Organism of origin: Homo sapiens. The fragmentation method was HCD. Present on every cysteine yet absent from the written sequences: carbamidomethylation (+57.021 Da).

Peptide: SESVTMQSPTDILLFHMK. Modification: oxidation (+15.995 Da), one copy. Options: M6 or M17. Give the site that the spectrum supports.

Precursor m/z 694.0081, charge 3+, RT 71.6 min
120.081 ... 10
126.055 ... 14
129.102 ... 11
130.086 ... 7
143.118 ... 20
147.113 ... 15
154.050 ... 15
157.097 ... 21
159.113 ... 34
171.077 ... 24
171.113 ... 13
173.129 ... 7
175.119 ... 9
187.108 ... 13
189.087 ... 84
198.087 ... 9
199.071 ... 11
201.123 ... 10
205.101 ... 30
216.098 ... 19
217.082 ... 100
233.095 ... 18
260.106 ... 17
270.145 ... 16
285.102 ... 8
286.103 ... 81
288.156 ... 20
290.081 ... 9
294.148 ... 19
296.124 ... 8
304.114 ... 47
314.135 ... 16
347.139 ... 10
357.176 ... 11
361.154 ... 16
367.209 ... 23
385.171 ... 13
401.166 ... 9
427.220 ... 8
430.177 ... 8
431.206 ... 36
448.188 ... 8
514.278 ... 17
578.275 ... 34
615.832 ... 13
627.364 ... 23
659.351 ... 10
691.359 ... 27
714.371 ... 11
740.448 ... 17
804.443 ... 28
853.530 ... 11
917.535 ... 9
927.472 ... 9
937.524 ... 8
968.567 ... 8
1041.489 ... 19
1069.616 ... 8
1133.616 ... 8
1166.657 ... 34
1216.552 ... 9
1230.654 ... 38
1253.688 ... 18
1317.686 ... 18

Ion evidence (y3 at 431.206, y4 at 578.275 and y10 at 1230.654) fits M17, not M6. The modification lies on M17, hence SESVTMQSPTDILLFHM[Oxidation]K.

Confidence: 0.99
Peak identities: imm F = 120.081; y1-H2O = 129.102; y1-NH3 = 130.086; y1 = 147.113; int SV-CO = 159.113; int VT-CO = 173.129; int SV = 187.108; a2 = 189.087; int QS-H2O = 198.087; b2-H2O = 199.071; int VT = 201.123; int TM-CO = 205.101; int QS = 216.098; b2 = 217.082; int TM = 233.095; int MQ = 260.106; int SVT-H2O = 270.145; int HM[Oxidation] = 285.102; b3-H2O = 286.103; int SVT = 288.156; y2 = 294.148; int PTD-H2O = 296.124; b3 = 304.114; int PTD = 314.135; int MQS = 347.139; int TMQ = 361.154; y3-CH4SO = 367.209; b4-H2O = 385.171; int SPTD = 401.166; int PTDI = 427.220; y3 = 431.206; int TMQS = 448.188; y4-CH4SO = 514.278; y4 = 578.275; y10²⁺ = 615.832; y5-CH4SO = 627.364; y11²⁺ = 659.351; y5 = 691.359; y12-H2O²⁺ = 714.371; y6-CH4SO = 740.448; y6 = 804.443; y7-CH4SO = 853.530; y7 = 917.535; y10-CH4SO = 1166.657; y10 = 1230.654; y11-CH4SO = 1253.688; y11 = 1317.686